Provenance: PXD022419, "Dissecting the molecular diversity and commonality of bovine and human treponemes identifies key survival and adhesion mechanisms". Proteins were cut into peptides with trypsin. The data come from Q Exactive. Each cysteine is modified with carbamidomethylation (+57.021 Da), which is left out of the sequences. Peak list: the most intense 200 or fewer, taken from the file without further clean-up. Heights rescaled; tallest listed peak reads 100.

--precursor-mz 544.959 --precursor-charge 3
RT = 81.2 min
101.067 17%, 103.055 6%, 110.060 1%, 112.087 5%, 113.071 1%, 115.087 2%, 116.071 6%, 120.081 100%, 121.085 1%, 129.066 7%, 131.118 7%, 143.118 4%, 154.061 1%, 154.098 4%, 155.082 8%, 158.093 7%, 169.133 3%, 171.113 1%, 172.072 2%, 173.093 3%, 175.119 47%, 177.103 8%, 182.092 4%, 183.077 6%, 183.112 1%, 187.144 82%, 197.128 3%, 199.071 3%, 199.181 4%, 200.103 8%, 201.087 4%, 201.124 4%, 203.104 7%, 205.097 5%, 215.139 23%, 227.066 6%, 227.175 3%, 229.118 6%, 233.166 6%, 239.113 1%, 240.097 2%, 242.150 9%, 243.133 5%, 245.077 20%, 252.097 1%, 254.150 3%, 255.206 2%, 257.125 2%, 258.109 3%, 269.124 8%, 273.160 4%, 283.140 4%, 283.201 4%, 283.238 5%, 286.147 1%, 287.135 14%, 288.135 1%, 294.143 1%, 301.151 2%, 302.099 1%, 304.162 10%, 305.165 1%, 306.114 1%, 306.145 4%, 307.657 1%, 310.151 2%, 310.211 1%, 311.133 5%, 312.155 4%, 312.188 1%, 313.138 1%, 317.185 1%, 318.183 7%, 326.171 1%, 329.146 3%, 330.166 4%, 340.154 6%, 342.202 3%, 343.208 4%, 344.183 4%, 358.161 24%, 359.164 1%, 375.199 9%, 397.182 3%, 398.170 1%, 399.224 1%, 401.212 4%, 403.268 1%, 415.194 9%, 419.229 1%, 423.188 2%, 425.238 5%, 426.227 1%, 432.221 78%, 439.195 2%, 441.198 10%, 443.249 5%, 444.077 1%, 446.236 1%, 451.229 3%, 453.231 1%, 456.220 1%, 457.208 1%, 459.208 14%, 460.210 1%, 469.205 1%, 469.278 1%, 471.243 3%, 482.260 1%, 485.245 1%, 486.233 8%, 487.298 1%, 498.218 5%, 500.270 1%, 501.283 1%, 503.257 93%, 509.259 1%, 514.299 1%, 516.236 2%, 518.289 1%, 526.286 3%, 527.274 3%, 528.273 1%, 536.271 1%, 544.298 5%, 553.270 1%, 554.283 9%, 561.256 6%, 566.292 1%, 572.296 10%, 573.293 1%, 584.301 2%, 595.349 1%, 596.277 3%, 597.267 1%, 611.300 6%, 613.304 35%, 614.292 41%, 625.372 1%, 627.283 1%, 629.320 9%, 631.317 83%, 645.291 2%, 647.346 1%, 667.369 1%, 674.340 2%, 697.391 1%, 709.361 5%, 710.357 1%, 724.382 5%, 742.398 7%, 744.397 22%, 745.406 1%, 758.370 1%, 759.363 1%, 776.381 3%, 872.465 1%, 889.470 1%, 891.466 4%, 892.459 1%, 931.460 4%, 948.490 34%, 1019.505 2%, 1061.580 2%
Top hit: TLEDLIGFIQAGAER
Probability correct: 99%
Mods: none
Molecular formula: C72H117N19O24
Calculated monoisotopic mass: 1631.8519 Da
Explained intensity: 78%
Bonds covered: 13 of 14
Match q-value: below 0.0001
Protein match: Deoxyribose-phosphate aldolase (deoC, A0AAE6IUU8)
Residues: 189-203
Observed mass: 1631.855 Da
Residues the ladder does not order: T1-L2
Matched peaks: 120.081 = imm(F), 503.257 = y5, 631.317 = y6, 187.144 = a2, 432.221 = y4, 175.119 = y1, 614.292 = y6-NH3, 613.304 = y6-H2O, 948.490 = y9, 358.161 = int(LED), 215.139 = b2, 744.397 = y7, 245.077 = int(ED), 459.208 = b4, 287.135 = y2-NH3, 572.296 = b5, 304.162 = y2, 441.198 = b4-H2O, 242.150 = int(IQ), 375.199 = y3, 415.194 = y4-NH3, 554.283 = b5-H2O, 177.103 = int(GF-CO), 486.233 = y5-NH3, 200.103 = int(QA), 158.093 = y1-NH3, 129.066 = int(AG), 742.398 = b7, 318.183 = int(IGF), 229.118 = int(DL), 227.066 = int(ED-H2O), 183.077 = int(AE-H2O), 112.087 = imm(R-NH3), 544.298 = a5, 243.133 = int(LE), 205.097 = int(GF), 724.382 = b7-H2O, 201.124 = int(DL-CO), 199.181 = int(LI-CO), 143.118 = int(IG-CO), 891.466 = y8, 201.087 = int(AE), 931.460 = y9-NH3, 344.183 = b3, 173.093 = int(AE-CO), 342.202 = int(DLI), 197.128 = b2-H2O, 329.146 = int(AGAE), 258.109 = int(GAE), 471.243 = int(LEDL), 227.175 = int(LI), 240.097 = int(GAE-H2O), 257.125 = int(QAG), 1061.580 = y10, 889.470 = b8, 326.171 = b3-H2O, 399.224 = int(DLIG), 286.147 = y2-H2O, 121.085 = imm(F) iso1, 485.245 = y5-H2O, 460.210 = b4 iso1, 667.369 = b6-H2O, 446.236 = y8++, 171.113 = int(IG), 359.164 = int(LED) iso1, 305.165 = y2 iso1, 745.406 = y7 iso1